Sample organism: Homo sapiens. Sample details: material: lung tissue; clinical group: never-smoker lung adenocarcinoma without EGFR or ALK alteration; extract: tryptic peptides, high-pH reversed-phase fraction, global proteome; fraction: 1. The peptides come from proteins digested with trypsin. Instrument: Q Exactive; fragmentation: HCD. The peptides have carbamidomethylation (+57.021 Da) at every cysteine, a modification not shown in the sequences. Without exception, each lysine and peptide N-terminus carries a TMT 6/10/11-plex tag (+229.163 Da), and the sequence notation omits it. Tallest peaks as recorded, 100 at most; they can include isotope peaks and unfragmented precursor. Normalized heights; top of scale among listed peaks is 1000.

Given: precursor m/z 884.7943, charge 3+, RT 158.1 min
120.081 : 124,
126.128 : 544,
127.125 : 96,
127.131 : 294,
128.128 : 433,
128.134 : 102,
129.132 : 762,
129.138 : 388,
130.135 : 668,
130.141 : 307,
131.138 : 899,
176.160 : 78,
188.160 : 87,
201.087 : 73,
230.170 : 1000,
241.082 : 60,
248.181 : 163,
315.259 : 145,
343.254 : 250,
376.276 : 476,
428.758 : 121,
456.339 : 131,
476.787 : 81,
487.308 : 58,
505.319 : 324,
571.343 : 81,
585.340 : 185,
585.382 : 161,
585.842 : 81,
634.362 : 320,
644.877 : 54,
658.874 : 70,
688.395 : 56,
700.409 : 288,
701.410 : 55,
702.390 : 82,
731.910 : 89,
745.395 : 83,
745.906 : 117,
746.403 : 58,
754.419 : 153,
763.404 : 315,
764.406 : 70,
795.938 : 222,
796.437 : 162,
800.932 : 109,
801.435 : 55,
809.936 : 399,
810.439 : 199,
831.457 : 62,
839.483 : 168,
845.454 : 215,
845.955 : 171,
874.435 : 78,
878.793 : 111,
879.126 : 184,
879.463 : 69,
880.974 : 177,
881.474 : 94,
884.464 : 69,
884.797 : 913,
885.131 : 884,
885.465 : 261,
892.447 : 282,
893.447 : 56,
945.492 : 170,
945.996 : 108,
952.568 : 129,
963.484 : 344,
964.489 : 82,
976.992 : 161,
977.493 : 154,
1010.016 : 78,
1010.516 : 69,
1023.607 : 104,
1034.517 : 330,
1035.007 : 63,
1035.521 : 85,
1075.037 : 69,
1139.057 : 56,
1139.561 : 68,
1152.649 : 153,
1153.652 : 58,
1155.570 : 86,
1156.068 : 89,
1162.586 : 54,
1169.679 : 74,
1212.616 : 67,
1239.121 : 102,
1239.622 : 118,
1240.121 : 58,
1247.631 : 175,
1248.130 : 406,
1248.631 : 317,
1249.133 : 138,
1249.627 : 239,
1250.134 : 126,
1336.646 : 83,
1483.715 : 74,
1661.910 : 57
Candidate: LLEDRLAEFSSQAAEEEEK
How sure: secure
Mods: only the fixed ones
Bonds covered: 16 of 18
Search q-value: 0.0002
Source protein: Myosin-14 (MYH14, Q7Z406)
Protein positions: 1020-1038
Organism: Homo sapiens
Precursor neutral mass: 2651.361 Da
Order not shown by the fragments: L6-E8
Marked peaks:
230.170 → tag ion
884.797 → prec(3+)
131.138 → tag reporter
885.131 → prec(3+) M+1
129.132 → tag reporter
130.135 → tag reporter
126.128 → tag reporter
376.276 → y1
128.128 → tag reporter
809.936 → b12(2+)
129.138 → tag reporter
963.484 → y6
1034.517 → y7
505.319 → y2
634.362 → y3
763.404 → y4
130.141 → tag reporter
127.131 → tag reporter
700.409 → b4
892.447 → y5
885.465 → prec(3+) M+2
343.254 → b1
845.454 → b13(2+)
810.439 → b12(2+) M+1
585.340 → b8(2+)
879.126 → prec-H2O(3+) M+1
880.974 → b14(2+)
845.955 → b13(2+) M+1
945.492 → b15(2+)
839.483 → b5-NH3
585.382 → b3
976.992 → y15(2+)
977.493 → y15(2+) M+1
1152.649 → b8-NH3
315.259 → a1
456.339 → b2
952.568 → b6-NH3
120.081 → Imm-F
428.758 → b5(2+)
745.906 → b11(2+)
878.793 → prec-H2O(3+)
800.932 → b12-H2O(2+)
945.996 → b15(2+) M+1
1023.607 → b7-NH3
128.134 → tag reporter
127.125 → tag reporter
881.474 → b14(2+) M+1
1156.068 → y18(2+) M+1
1155.570 → y18(2+)
1035.521 → y7 M+1
745.395 → y4-H2O
1336.646 → y10
702.390 → b10(2+)
964.489 → y6 M+1
585.842 → b8(2+) M+1
476.787 → b6-NH3(2+)
874.435 → y5-H2O
1010.016 → b16(2+)
1169.679 → b8
1483.715 → y11
201.087 → int. AE
764.406 → y4 M+1
658.874 → b9(2+)
1010.516 → b16(2+) M+1
879.463 → prec-H2O(3+) M+2
1139.561 → b18(2+) M+1
746.403 → b11(2+) M+1
1153.652 → b8-NH3 M+1
487.308 → y2-H2O
1139.057 → b18(2+)
893.447 → y5 M+1
701.410 → b4 M+1
801.435 → b12-H2O(2+) M+1
1162.586 → y8